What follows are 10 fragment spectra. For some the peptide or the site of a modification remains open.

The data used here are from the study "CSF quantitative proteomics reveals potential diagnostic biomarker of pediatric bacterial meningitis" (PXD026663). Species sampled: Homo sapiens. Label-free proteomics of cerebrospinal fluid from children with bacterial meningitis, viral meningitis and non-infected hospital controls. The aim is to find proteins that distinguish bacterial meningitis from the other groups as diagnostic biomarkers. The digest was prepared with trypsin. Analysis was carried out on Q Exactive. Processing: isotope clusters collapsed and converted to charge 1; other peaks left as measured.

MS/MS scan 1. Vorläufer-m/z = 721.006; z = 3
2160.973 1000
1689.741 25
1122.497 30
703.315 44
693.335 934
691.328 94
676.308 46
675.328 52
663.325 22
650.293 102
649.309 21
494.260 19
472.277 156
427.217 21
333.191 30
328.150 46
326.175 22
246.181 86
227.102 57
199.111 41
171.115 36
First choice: unknown

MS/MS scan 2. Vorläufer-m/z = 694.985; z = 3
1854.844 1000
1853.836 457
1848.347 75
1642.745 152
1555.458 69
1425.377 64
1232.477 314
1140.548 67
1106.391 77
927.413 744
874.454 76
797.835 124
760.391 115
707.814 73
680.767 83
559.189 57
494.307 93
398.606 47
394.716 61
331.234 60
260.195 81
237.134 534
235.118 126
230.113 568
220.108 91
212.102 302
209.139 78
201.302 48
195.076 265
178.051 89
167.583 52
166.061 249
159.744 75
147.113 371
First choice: TQPNLDNC[Carbamidomethyl]PFHDQPHLK and a sodium ion in place of a proton (+21.982 Da), position not fixed by the fragments (40%); something else (60%)
Fragment matches: 147.113 [y1] | 212.102 [b2-H2O] | 230.113 [b2] | 235.118 [PH internal] | 260.195 [y2] | 494.307 [y4] | 707.814 [y11(2+)] | 927.413 [y15(2+)] | 1140.548 [y9] | 1642.745 [y13] | 1853.836 [y15] | 1854.844 [y15 isotope]

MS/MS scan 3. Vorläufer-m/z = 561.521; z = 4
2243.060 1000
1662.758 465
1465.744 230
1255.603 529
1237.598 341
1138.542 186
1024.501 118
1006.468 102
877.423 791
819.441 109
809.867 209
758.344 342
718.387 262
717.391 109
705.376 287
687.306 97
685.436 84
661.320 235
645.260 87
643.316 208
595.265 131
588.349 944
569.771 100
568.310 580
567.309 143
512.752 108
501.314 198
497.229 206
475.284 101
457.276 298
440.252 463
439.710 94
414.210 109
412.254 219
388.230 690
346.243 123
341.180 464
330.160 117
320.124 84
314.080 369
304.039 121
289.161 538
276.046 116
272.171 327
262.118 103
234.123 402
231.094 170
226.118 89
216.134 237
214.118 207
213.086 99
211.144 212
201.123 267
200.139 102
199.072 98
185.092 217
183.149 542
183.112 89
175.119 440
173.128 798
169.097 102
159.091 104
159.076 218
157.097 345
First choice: LYHSE[Carbamidomethyl]AFTVNFGDTEEAKK (30%); LYH[Carbamidomethyl]SEAFTVNFGDTEEAKK (30%); [Carbamidomethyl]-LYHSEAFTVNFGDTEEAKK (10%); something else (30%)
Fragment matches (first sequence): 346.243 [y3] | 414.210 [b3] | 457.276 [y4-H2O] | 475.284 [y4] | 512.752 [y9(2+)] | 569.771 [y10(2+)] | 661.320 [y12-NH3(2+)] | 687.306 [b5] | 705.376 [y6] | 758.344 [b6] | 877.423 [y8] | 1006.468 [b8] | 1024.501 [y9] | 1138.542 [y10] | 1237.598 [y11] | 2243.060 [p]

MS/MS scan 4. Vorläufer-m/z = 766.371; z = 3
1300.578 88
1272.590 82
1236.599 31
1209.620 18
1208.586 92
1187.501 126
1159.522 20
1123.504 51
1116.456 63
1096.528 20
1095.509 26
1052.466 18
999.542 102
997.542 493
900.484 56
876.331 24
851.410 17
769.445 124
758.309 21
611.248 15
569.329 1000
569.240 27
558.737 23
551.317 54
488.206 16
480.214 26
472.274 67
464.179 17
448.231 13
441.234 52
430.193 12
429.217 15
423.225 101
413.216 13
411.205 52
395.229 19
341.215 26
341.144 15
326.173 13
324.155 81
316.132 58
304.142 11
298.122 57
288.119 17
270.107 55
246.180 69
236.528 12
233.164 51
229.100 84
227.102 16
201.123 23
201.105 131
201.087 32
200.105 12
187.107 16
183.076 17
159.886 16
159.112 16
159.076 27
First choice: GTEAAGAMFLEAIPMSIPPEVK, carrying a potassium ion in place of a proton (+37.956 Da) at an undetermined site (90%)
Fragment matches: 159.076 [b2] | 183.076 [EA-H2O internal] | 200.105 [AAG internal] | 201.087 [EA internal] | 201.105 [PM-CO internal] | 201.123 [SI internal] | 227.102 [PE internal] | 229.100 [PM internal] | 246.180 [y2] | 270.107 [b3-H2O] | 288.119 [b3] | 298.122 [PMS-H2O internal] | 316.132 [PMS internal] | 324.155 [PPE internal] | 326.173 [PEV internal] | 341.144 [b4-H2O] | 395.229 [SIPP internal] | 423.225 [PPEV internal] | 429.217 [IPMS internal] | 430.193 [b5] | 472.274 [y4] | 551.317 [y5-H2O] | 569.329 [y5] | 769.445 [y7] | 900.484 [y8] | 997.542 [y9] | 1116.456 [b11] | 1300.578 [b13]

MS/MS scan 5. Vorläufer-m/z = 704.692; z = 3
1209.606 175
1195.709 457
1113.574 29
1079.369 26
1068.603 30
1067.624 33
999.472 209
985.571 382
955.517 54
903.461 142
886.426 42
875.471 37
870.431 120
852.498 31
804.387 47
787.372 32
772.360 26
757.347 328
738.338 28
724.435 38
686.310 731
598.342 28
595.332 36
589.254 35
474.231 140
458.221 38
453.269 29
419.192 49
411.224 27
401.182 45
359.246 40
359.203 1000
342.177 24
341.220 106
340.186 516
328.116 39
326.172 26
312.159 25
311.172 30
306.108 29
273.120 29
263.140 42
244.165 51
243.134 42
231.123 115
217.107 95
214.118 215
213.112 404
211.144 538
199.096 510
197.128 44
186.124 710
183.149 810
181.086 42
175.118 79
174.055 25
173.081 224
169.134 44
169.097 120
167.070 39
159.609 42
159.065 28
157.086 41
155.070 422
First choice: ISW[Dioxidation]LTNGVPIEIAPDDPSR (85%); something else (15%)
Order not fixed by the main ion series: I1-W3, L4-G7, P9-I10, P17-S18
Fragment matches: 175.118 [y1] | 273.120 [TNG internal] | 328.116 [PDD internal] | 340.186 [PIE internal] | 342.177 [y3-NH3] | 359.203 [y3] | 401.182 [b3-H2O] | 411.224 [EIAP internal] | 419.192 [b3] | 453.269 [PIEI internal] | 474.231 [y4] | 589.254 [y5] | 686.310 [y6] | 757.347 [y7] | 804.387 [b7] | 870.431 [y8] | 886.426 [b8-NH3] | 903.461 [b8] | 999.472 [y9] | 1209.606 [y11]

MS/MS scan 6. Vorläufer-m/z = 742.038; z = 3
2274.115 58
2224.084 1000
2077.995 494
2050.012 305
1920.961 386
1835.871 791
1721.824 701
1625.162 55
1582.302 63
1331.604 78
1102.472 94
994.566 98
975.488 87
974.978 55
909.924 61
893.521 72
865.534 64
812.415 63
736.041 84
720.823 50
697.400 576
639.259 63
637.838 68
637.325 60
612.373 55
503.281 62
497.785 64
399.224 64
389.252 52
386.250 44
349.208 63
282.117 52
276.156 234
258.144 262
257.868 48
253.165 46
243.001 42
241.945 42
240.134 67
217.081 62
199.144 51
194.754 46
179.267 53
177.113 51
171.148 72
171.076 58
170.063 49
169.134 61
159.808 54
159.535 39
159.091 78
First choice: LREQLGPVTQEFWDNLEK with a sodium ion in place of a proton (+21.982 Da) (unlocalised) (90%)
Fragment matches: 159.091 [Imm-W] | 253.165 [b2-NH3] | 258.144 [y2-H2O] | 276.156 [y2] | 497.785 [b9(2+)] | 503.281 [y4] | 637.325 [b11(2+)] | 697.400 [b6] | 736.041 [p-H2O(3+)] | 893.521 [b8] | 909.924 [b15-NH3(2+)] | 974.978 [b16(2+)] | 975.488 [b16(2+) isotope] | 994.566 [b9] | 1102.472 [y8] | 1721.824 [b14] | 1835.871 [b15] | 2050.012 [a17] | 2077.995 [b17]

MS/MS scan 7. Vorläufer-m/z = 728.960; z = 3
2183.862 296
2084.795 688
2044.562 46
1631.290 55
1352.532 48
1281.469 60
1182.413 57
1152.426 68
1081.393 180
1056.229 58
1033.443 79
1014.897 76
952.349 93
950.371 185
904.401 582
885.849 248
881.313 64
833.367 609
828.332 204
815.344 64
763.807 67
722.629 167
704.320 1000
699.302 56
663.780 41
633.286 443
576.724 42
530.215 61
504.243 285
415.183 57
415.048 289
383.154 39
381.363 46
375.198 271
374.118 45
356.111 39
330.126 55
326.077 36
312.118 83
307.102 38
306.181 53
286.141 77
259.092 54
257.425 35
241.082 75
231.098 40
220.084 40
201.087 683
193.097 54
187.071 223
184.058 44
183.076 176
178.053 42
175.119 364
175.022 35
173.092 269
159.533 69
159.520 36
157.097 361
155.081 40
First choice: VGEEDEEAAEAEAEAEEAER + a sodium ion in place of a proton (+21.982 Da) (site open) (90%)
Fragment matches: 157.097 [b2] | 173.092 [EA-CO internal] | 175.119 [y1] | 183.076 [EA-H2O internal] | 187.071 [GE internal] | 201.087 [EA internal] | 231.098 [EE-CO internal] | 241.082 [EE-H2O internal] | 259.092 [EE internal] | 286.141 [b3] | 356.111 [EED-H2O internal] | 374.118 [EED internal] | 375.198 [y3] | 415.183 [b4] | 504.243 [y4] | 530.215 [b5] | 633.286 [y5] | 663.780 [y12(2+)] | 699.302 [y13(2+)] | 704.320 [y6] | 763.807 [y14(2+)] | 815.344 [y7-H2O] | 828.332 [y15(2+)] | 833.367 [y7] | 885.849 [y16(2+)] | 904.401 [y8] | 950.371 [y17(2+)] | 1014.897 [y18(2+)] | 1033.443 [y9] | 1081.393 [b10] | 1152.426 [b11] | 1281.469 [b12] | 1352.532 [b13]

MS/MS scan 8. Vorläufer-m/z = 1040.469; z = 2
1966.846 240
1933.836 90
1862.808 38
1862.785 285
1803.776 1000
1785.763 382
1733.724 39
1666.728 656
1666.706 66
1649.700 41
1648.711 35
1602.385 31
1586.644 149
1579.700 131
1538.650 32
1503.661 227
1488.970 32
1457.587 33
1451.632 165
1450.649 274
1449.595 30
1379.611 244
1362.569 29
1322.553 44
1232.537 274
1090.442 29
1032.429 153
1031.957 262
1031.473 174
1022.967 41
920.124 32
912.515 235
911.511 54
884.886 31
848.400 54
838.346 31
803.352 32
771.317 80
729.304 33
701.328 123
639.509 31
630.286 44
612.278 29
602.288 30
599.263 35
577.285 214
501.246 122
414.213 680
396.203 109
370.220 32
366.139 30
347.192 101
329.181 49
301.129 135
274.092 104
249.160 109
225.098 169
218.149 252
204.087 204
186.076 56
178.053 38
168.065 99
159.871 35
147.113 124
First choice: LYHSEAFTVNFGDTEEAK with a sodium ion in place of a proton (+21.982 Da) (unlocalised) (90%)
Fragment matches: 147.113 [y1] | 218.149 [y2] | 225.098 [HS internal] | 249.160 [a2] | 301.129 [YH internal] | 329.181 [y3-H2O] | 347.192 [y3] | 396.203 [b3-H2O] | 414.213 [b3] | 501.246 [b4] | 577.285 [y5] | 612.278 [b5-H2O] | 630.286 [b5] | 701.328 [b6] | 771.317 [y7] | 848.400 [b7] | 1031.473 [p-H2O(2+)] | 1031.957 [p-NH3(2+)] | 1032.429 [y9] | 1232.537 [y11] | 1362.569 [y12-NH3] | 1379.611 [y12] | 1450.649 [y13] | 1503.661 [b13] | 1579.700 [y14] | 1648.711 [y15-H2O] | 1649.700 [y15-NH3] | 1666.728 [y15] | 1733.724 [b15] | 1785.763 [y16-H2O] | 1803.776 [y16] | 1862.785 [b16] | 1933.836 [b17] | 1966.846 [y17]

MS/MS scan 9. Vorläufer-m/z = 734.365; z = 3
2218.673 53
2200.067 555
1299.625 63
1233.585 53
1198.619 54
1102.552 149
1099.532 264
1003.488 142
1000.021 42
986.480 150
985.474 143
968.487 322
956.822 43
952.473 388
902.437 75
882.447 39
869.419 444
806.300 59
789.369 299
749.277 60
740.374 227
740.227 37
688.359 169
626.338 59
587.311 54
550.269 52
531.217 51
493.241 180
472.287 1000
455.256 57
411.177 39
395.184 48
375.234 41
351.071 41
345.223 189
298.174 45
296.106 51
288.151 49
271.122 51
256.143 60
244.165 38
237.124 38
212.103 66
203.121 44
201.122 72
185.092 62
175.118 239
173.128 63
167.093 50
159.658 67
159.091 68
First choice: MRPSTDTITVMVENSH[Carbamidomethyl]GLR (75%); something else (25%)
Fragment matches: 173.128 [TV-CO internal] | 175.118 [y1] | 185.092 [PS internal] | 201.122 [TV internal] | 271.122 [b2-NH3] | 288.151 [b2] | 345.223 [y3] | 395.184 [b7(2+)] | 493.241 [b9-H2O(2+)] | 550.269 [y9(2+)] | 626.338 [y5] | 740.374 [y6] | 789.369 [b7] | 869.419 [y7] | 902.437 [b8] | 968.487 [y8] | 985.474 [b9-H2O] | 986.480 [b9-H2O isotope] | 1003.488 [b9] | 1099.532 [y9] | 1102.552 [b10] | 1198.619 [y10] | 1233.585 [b11] | 1299.625 [y11]

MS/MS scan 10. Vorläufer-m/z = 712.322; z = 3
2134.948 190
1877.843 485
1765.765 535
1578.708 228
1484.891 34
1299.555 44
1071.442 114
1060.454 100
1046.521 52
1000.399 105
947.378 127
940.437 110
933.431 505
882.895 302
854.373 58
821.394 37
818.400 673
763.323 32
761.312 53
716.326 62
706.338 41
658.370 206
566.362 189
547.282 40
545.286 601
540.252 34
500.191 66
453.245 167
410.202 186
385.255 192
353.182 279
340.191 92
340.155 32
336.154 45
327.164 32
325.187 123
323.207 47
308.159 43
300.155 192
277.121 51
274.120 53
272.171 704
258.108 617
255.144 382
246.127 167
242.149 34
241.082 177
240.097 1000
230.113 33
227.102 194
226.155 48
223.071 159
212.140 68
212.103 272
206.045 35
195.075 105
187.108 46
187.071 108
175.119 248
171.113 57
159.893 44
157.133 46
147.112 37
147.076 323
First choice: EQLGEFYEALDC[Carbamidomethyl]LC[Carbamidomethyl]IPR + a sodium ion in place of a proton (+21.982 Da) (site open) (90%)
Fragment matches: 171.113 [LG internal] | 175.119 [y1] | 187.071 [GE internal] | 195.075 [E[Cation:Na]A-CO internal] | 223.071 [E[Cation:Na]A internal] | 230.113 [a2] | 240.097 [b2-H2O] | 241.082 [b2-NH3] | 242.149 [QL internal] | 246.127 [C[Carbamidomethyl]L-CO internal] | 255.144 [y2-NH3] | 258.108 [b2] | 272.171 [y2] | 274.120 [C[Carbamidomethyl]L internal] | 300.155 [LGE internal] | 336.154 [E[Cation:Na]AL internal] | 353.182 [b3-H2O] | 385.255 [y3] | 410.202 [b4-H2O] | 545.286 [y4] | 658.370 [y5] | 716.326 [y11(2+)] | 818.400 [y6] | 854.373 [y13(2+)] | 882.895 [y14(2+)] | 933.431 [y7] | 1000.399 [b8-H2O] | 1046.521 [y8] | 1071.442 [b9-H2O] | 1299.555 [b11-H2O] | 1578.708 [y12] | 1877.843 [y15] | 2134.948 [p]